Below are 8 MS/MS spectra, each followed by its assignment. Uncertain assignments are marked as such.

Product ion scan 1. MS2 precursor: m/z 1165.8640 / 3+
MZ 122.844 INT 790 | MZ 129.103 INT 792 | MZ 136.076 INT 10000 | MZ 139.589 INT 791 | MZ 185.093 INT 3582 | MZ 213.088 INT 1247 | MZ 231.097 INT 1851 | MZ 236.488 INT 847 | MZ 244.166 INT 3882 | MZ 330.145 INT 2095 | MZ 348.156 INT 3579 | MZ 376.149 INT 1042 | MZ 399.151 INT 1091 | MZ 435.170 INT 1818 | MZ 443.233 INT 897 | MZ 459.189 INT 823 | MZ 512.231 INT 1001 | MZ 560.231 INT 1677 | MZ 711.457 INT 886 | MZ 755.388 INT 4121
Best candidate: ETYTTPYC[+71.0371]IIATGYYDHPNYM[+15.9949]GVPGEDLPK [uncertain]
Neutral mass: 3494.570 Da
Fragment matches:
y2: 244.17
y7: 755.39
b2: 231.10
y1-H2O: 129.10
b2-H2O: 213.09
b3-H2O: 376.15
internal PGED: 399.15
internal PYC[+71.0371]: 435.17
Y immonium: 136.08

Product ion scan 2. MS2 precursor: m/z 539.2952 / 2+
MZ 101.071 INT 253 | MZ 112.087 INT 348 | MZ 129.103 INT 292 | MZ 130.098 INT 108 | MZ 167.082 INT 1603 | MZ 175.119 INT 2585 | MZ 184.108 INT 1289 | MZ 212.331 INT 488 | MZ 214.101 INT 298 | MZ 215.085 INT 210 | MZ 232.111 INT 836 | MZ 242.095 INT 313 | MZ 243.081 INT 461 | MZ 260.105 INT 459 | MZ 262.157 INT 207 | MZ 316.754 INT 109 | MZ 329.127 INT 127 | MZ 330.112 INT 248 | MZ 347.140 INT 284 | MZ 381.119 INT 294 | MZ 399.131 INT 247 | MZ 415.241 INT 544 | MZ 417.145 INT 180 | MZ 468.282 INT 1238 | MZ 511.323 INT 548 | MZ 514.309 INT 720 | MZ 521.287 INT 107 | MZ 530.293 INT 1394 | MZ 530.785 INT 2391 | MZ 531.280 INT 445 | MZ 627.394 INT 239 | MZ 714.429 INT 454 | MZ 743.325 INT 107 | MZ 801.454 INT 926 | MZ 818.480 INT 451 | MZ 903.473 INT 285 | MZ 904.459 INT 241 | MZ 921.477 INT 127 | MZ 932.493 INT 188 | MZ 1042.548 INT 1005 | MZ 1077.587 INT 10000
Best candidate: QMSSLVTRR [probable]
Protein: Dihydrolipoyl dehydrogenase (pdhD, P21880); Location: 218-226; Neutral mass: 1076.576 Da
Fragment matches:
y1: 175.12
y7: 818.48
b2: 260.11
b3: 347.14
b8: 903.47
y3-NH3: 415.24
y4-NH3: 514.31
y5-NH3: 627.39
y6-NH3: 714.43
y7-NH3: 801.45
y8-NH3: 932.49
b2-H2O: 242.10
b2-NH3: 243.08
b3-H2O: 329.13
b3-NH3: 330.11
b4-NH3: 417.15
a1: 101.07
a2: 232.11
prec-H2O^2+: 530.29
prec-NH3^2+: 530.79
prec: 1077.59
R-NH3 immonium: 112.09

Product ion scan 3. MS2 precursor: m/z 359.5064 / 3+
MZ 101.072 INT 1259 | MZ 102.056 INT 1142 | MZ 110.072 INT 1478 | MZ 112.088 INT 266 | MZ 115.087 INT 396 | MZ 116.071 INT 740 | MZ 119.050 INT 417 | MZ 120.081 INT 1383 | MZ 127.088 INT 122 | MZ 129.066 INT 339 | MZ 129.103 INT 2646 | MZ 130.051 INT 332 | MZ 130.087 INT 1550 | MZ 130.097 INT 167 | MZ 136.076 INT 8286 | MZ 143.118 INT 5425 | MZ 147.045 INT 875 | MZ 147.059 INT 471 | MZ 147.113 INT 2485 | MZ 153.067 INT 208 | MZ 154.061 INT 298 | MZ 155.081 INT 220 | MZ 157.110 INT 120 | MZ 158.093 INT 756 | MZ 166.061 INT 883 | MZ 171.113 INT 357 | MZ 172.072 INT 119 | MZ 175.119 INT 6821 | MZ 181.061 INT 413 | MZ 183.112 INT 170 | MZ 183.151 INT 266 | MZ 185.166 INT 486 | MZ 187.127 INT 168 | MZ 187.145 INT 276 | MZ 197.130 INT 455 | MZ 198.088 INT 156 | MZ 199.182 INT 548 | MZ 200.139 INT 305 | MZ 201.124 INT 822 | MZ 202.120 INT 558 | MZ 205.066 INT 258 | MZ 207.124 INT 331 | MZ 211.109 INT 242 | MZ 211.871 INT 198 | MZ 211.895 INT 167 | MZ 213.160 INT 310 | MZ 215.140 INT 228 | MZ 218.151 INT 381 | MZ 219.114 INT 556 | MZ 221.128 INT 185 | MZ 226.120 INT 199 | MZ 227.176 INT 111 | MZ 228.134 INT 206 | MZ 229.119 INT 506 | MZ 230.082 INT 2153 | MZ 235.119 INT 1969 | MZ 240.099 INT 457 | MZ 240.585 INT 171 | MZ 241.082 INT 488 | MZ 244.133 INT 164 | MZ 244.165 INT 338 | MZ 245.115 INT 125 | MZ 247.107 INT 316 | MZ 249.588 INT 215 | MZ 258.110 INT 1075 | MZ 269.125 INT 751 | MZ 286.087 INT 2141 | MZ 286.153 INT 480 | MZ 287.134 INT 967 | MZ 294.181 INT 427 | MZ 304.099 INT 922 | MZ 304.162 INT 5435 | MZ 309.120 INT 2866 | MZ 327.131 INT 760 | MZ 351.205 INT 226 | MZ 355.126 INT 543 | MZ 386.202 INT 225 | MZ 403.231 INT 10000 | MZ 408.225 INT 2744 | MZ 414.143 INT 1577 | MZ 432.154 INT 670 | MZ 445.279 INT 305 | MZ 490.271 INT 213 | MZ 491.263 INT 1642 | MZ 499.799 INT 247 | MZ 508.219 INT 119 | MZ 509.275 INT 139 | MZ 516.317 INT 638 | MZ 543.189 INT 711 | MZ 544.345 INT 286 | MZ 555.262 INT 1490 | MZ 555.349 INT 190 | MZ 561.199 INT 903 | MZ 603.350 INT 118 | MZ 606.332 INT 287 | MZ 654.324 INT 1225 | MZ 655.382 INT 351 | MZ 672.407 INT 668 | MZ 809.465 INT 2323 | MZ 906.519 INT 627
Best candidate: EC[+71.0371]QELVER [probable]
Protein: Probable fructose-bisphosphate aldolase (fbaA, P13243); Location: 160-167; Neutral mass: 1075.497 Da
Fragment matches:
y1: 175.12
y2: 304.16
y3: 403.23
y3^2+: 202.12
y4: 516.32
b2: 304.10
b3: 432.15
b4: 561.20
y1-H2O: 157.11
y1-NH3: 158.09
y2-H2O: 286.15
y2-NH3: 287.13
y3-NH3: 386.20
b2-H2O: 286.09
b3-H2O: 414.14
b4-H2O: 543.19
a1: 102.06
Q immonium: 101.07
R-NH3 immonium: 112.09

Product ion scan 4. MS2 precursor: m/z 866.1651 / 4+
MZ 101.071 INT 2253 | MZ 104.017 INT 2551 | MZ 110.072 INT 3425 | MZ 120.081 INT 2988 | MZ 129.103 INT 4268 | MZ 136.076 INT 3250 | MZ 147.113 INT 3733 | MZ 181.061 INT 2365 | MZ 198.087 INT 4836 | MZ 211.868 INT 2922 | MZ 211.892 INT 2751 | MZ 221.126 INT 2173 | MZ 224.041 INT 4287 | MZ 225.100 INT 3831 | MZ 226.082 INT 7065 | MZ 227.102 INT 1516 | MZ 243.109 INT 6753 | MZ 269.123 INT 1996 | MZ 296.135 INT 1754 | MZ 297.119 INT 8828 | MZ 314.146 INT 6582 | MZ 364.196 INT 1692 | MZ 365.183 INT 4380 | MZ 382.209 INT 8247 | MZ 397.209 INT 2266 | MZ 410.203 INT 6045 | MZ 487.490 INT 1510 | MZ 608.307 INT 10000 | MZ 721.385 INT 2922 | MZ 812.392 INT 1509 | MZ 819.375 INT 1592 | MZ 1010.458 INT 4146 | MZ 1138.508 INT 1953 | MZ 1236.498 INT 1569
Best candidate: QNAIFTEGASHENIGRIEENLQC[+71.0371]DLPNSYK [probable]
Protein: Immunity protein YobK (yobK, O34596); Location: 15-44; Neutral mass: 3460.631 Da
Fragment matches:
y1: 147.11
y3: 397.21
y5: 608.31
y6: 721.39
y8: 1010.46
y9: 1138.51
b2: 243.11
b3: 314.15
y1-H2O: 129.10
y7-NH3: 819.38
b2-H2O: 225.10
b2-NH3: 226.08
b3-H2O: 296.14
b3-NH3: 297.12
b4-NH3: 410.20
a1: 101.07
H immonium: 110.07
F immonium: 120.08
Y immonium: 136.08

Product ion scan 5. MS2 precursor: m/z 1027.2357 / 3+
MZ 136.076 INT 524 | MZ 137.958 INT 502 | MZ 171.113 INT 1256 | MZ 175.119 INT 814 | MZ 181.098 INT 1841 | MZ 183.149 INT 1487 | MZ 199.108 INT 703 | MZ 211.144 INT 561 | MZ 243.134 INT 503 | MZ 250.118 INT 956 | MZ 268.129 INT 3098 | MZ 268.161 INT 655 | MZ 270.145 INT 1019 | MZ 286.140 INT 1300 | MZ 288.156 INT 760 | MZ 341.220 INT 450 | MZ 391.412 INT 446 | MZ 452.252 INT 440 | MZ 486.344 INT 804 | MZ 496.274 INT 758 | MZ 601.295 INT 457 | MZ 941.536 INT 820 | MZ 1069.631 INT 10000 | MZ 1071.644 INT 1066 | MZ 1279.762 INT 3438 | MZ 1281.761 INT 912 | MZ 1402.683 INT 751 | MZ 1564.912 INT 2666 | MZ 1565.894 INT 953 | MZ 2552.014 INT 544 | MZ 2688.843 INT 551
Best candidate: SSLLNC[+71.0371]LLMENILPTSPIPTSANLVVIR [probable]
Protein: Dynamin-like protein A (dynA, P54159); Location: 57-84; Neutral mass: 3078.685 Da
Fragment matches:
y1: 175.12
y4: 486.34
y10: 1069.63
y12: 1279.76
y15: 1564.91
b3: 288.16
b12: 1402.68
b3-H2O: 270.15
internal PT-CO: 171.11
internal PT-H2O: 181.10
internal LP-CO: 183.15
internal PT: 199.11
internal LP: 211.14
internal PTS-H2O: 268.13
internal PTS: 286.14
internal LLN: 341.22
internal PTSPI: 496.27

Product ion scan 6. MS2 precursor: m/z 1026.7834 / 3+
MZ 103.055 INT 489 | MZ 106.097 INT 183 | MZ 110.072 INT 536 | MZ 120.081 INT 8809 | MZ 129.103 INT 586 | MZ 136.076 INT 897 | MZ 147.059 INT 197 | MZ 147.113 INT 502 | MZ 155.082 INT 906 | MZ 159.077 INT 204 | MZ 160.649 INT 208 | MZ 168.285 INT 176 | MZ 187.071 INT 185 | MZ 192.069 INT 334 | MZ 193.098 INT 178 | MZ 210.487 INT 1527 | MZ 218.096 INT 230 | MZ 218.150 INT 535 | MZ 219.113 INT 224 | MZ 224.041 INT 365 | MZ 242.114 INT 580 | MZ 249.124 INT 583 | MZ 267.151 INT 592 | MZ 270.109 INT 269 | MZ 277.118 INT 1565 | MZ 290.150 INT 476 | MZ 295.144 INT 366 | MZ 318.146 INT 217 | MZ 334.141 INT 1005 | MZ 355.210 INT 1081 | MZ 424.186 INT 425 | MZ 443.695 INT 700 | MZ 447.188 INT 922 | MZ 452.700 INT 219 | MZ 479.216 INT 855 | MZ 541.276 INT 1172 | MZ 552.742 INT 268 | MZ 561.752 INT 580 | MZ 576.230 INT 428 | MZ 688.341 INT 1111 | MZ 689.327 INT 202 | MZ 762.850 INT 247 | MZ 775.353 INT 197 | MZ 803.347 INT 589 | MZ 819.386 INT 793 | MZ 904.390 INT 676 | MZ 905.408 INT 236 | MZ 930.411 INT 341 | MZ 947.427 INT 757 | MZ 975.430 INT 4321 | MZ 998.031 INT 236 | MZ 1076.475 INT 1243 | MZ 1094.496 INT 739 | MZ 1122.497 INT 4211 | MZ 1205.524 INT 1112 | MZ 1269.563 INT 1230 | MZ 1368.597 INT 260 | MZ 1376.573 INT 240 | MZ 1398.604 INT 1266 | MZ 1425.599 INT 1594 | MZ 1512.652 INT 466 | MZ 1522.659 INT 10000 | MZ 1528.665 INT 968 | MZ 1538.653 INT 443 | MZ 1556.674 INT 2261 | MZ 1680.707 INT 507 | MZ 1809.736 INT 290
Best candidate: C[+71.0371]ANRDTATAFFEGTPGYEEQMFGEHAK [probable]
Protein: tRNA hydroxylation protein P1 (trhP1, O32034); Location: 309-335; Neutral mass: 3077.328 Da
Fragment matches:
y1: 147.11
y2: 218.15
y3: 355.21
y5: 541.28
y6: 688.34
y7: 819.39
y8: 947.43
y9: 1076.48
y10: 1205.52
y11: 1368.60
y12: 1425.60
y13: 1522.66
y15: 1680.71
y16^2+: 905.41
b7: 803.35
b8: 904.39
b8^2+: 452.70
b9: 975.43
b10: 1122.50
b10^2+: 561.75
b11: 1269.56
b12: 1398.60
b14: 1556.67
y1-H2O: 129.10
y8-NH3: 930.41
b8-H2O^2+: 443.70
b9-H2O^2+: 479.22
b10-H2O^2+: 552.74
b14-H2O: 1538.65
a1: 147.06
a2: 218.10
a7: 775.35
a10: 1094.50
internal PG: 155.08
internal GT: 159.08
internal EG: 187.07
internal AF: 219.11
internal FE-CO: 249.12
internal FF-CO: 267.15
internal FE: 277.12
internal FF: 295.14
internal PGY: 318.15
internal FEG: 334.14
internal FFE: 424.19
internal PGYE: 447.19
internal PGYEE: 576.23
H immonium: 110.07
F immonium: 120.08
Y immonium: 136.08

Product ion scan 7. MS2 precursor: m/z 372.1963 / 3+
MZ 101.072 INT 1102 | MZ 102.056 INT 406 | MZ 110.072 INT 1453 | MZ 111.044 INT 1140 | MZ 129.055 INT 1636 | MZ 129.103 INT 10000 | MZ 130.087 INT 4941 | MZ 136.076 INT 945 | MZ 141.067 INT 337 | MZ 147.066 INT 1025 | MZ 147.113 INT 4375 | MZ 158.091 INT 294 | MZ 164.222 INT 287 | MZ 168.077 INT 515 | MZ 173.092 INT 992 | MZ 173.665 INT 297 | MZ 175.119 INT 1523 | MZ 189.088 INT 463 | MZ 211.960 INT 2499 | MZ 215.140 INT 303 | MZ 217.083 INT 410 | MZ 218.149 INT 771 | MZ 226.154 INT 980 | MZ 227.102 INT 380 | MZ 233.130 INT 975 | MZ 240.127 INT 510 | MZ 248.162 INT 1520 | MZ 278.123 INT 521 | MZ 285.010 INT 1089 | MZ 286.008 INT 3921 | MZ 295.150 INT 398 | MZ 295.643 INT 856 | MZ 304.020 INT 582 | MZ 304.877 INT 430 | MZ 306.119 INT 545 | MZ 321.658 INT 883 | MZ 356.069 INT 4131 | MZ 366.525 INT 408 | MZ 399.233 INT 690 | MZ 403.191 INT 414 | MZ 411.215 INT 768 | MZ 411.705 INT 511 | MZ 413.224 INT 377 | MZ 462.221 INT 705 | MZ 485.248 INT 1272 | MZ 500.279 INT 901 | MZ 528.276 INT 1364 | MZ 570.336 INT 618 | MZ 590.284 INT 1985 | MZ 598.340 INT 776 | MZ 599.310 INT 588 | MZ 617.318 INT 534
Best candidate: unknown
Neutral mass: 1113.567 Da

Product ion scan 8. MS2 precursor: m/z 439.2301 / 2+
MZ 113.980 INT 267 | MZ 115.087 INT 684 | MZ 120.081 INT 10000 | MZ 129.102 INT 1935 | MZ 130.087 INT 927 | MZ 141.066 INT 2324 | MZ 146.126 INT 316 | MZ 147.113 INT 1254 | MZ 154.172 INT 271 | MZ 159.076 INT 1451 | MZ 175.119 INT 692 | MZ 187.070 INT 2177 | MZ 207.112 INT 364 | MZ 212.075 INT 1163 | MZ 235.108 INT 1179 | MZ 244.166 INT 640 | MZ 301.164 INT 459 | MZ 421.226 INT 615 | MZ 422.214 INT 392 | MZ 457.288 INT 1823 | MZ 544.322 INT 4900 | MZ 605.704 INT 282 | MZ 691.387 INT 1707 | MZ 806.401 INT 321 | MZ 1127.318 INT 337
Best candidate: ADFSGRPK [secure]
Protein: GTP pyrophosphokinase (relA, O54408); Location: 236-243; Neutral mass: 876.446 Da
Fragment matches:
y1: 147.11
y2: 244.17
y4: 457.29
y5: 544.32
y6: 691.39
b2: 187.07
y1-H2O: 129.10
y1-NH3: 130.09
a2: 159.08
internal FS-CO: 207.11
internal FS: 235.11
internal SGR: 301.16
F immonium: 120.08

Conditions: Taxon: Bacillus subtilis subsp. subtilis str. 168. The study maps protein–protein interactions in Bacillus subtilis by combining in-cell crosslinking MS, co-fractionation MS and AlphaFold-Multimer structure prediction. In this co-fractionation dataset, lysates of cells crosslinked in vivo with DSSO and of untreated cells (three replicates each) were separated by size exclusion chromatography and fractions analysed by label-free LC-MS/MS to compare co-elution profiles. Peptides were produced with trypsin as the protease. Mass spectrometer used: Q Exactive.